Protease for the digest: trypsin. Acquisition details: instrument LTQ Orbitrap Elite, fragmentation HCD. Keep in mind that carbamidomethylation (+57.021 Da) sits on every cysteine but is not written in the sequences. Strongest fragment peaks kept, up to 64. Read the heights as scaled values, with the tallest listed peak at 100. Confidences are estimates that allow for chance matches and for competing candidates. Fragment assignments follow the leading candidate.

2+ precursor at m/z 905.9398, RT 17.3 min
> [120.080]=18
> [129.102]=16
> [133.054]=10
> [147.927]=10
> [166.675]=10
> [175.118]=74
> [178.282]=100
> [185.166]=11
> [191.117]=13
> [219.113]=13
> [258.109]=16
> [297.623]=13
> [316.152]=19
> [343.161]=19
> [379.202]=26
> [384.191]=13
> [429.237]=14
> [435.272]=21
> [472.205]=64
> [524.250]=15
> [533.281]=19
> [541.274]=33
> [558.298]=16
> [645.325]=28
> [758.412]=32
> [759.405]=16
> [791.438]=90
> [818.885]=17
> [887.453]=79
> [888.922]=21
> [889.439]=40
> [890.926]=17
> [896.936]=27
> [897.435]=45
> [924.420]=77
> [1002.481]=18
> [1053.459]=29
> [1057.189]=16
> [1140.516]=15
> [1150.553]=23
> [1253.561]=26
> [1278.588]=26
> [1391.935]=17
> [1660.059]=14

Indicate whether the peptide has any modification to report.
No, none.

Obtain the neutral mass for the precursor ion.
(m/z − 1.00728) × 2 = 1809.865 Da.

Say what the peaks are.
y1 +R = 175.118; y5 = 558.298; y6 +S = 645.325; y7 +L = 758.412; y8 +E = 887.453; y9 +D = 1002.481; y11 +EF = 1278.588; b2 +AF = 219.113; b5 +TGR = 533.281; b8 +EFD = 924.420; b9 +E = 1053.459; b11 +LS = 1253.561; b15++ = 818.885; y5-NH3 = 541.274; a2 = 191.117; precursor-H2O++ = 896.936; int(SPSA) = 343.161; F immonium = 120.080; precursor-H2O++ 13C = 897.435

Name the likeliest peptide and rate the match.
1. AFTGREFDELSPSAQR | 0.99

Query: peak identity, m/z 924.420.
The signal at m/z 924.420 corresponds to b8, namely the first 8 residues (AFTGREFD), charge 1+.

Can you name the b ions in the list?
b2, b5, b8, b9, b11 and b15.